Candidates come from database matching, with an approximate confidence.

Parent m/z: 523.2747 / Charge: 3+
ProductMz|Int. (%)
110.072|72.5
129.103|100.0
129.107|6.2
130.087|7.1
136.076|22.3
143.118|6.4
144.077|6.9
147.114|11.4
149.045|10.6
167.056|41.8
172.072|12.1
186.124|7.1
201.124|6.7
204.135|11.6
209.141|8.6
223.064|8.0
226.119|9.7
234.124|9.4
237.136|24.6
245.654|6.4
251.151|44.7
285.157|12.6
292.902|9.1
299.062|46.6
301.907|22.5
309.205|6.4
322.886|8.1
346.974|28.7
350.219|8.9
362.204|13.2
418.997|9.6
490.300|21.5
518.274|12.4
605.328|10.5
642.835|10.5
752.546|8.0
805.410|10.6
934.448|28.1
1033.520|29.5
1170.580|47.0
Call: NGILHVEAEDKGTGK (high)
Modified residues: none | Elemental formula: C66H110N20O24 | Mass error: +1.3 ppm | Bonds covered: 11 of 14 | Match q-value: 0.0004 | Measured neutral mass: 1566.802 Da | Residues the ladder does not order: N1-G2, A8-E9, G12-T13
Annotated peaks: immonium H 110.072, y1-H2O 129.103, y1-NH3 130.087, a2 144.077, y1 147.114, b2 172.072, y2-H2O 186.124, y2 204.135, internal HV-CO 209.141, internal HV 237.136, y5++ 245.654, internal LH 251.151, b3 285.157, internal LHV 350.219, y4 362.204, y5 490.300, b5-NH3 518.274, y6 605.328, y8 805.410, y9 934.448, y10 1033.520, y11 1170.580

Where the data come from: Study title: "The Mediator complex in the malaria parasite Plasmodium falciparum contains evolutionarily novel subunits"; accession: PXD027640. This one is from Plasmodium falciparum 3D7. Experimental condition: strain: 3D7; genotype: PfMed31 HA-tagged; treatment: bait: PfMed31-HA. Peptides were generated by digestion with trypsin. Instrument | Q Exactive.